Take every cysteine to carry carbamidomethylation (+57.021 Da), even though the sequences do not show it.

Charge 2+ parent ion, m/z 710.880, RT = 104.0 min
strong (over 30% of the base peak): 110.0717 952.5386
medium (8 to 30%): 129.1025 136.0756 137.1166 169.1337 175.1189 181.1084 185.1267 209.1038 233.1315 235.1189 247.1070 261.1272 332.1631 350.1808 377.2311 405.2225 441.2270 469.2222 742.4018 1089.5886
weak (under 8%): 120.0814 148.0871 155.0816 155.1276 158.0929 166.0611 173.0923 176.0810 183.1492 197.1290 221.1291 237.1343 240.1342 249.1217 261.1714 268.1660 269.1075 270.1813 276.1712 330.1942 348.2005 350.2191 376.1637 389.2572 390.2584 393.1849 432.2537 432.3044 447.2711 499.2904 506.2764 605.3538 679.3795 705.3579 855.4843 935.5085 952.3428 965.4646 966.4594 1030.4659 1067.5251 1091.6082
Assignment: M(ox)LAHPLHVISMR
Conf.: firm
PTMs: oxidation on M1
Formula: C62H105N19O15S2
Calculated monoisotopic mass: 1419.7479 Da
Intensity explained: 71%
Backbone bonds with an ion: 8 of 11
Source protein: Mitochondrial carrier homolog 1 (MTCH1, Q9NZJ7)
Measured neutral mass: 1419.745 Da
Residues whose order the peaks leave open: M1-L2, H7-V8, S10-M11
Fragment ions: [(175.1189, "y(1)"), (393.1849, "y(3)"), (506.2764, "y(4)"), (742.4018, "y(6)"), (855.4843, "y(7)"), (952.5386, "y(8)"), (1089.5886, "y(9)"), (261.1272, "b(2)"), (332.1631, "b(3)"), (469.2222, "b(4)"), (158.0929, "y(1)-NH3"), (376.1637, "y(3)-NH3"), (935.5085, "y(8)-NH3"), (197.1290, "b(2)-CH4SO"), (268.1660, "b(3)-CH4SO"), (405.2225, "b(4)-CH4SO"), (233.1315, "a(2)"), (441.2270, "a(4)"), (181.1084, "internal AH-CO"), (185.1267, "internal LA"), (209.1038, "internal AH"), (235.1189, "internal HP"), (237.1343, "internal HV"), (348.2005, "internal HPL"), (350.2191, "internal LHV"), (447.2711, "internal PLHV"), (110.0717, "imm(H)")]

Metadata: The sample was obtained from Homo sapiens. Recorded for this sample: material: eutopic endometrial stromal cells; method: SILAC spike-in standard, Q Exactive LC-MS/MS. Proteins were digested with trypsin. Fragmentation method: HCD.